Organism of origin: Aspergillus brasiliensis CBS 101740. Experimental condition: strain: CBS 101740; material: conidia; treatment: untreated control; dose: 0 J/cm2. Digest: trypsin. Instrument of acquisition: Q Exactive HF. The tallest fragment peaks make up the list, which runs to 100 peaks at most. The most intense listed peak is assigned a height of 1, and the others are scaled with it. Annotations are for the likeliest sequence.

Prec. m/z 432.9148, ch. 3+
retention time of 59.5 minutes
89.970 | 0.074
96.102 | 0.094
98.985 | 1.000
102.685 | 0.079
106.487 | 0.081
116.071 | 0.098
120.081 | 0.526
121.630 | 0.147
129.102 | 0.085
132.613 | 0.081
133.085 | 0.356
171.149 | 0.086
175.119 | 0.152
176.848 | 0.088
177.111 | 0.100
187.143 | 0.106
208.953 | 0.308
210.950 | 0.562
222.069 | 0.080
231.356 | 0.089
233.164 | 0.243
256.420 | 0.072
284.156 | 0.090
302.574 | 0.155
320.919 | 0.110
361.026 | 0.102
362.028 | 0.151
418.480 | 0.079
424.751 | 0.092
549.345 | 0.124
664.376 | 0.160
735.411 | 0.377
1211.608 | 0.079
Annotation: 120.081 = immonium F, 175.119 = y1, 233.164 = a2, 424.751 = y7²⁺, 549.345 = y4, 664.376 = y5, 735.411 = y6
First choice: IFSTIADVFKR (confidence 99%)
Modified residues: none | Chemical formula: C61H97N15O16 | Calculated monoisotopic mass: 1295.7238 Da | Intensity explained: 28% | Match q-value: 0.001 | Protein match: Histidine--tRNA ligase, mitochondrial (ASPBRDRAFT_119964, A0A1L9USG8) | Residues: 126-136 | Species: Aspergillus brasiliensis | Order not fixed by the main ion series: I1-T4, V8-K10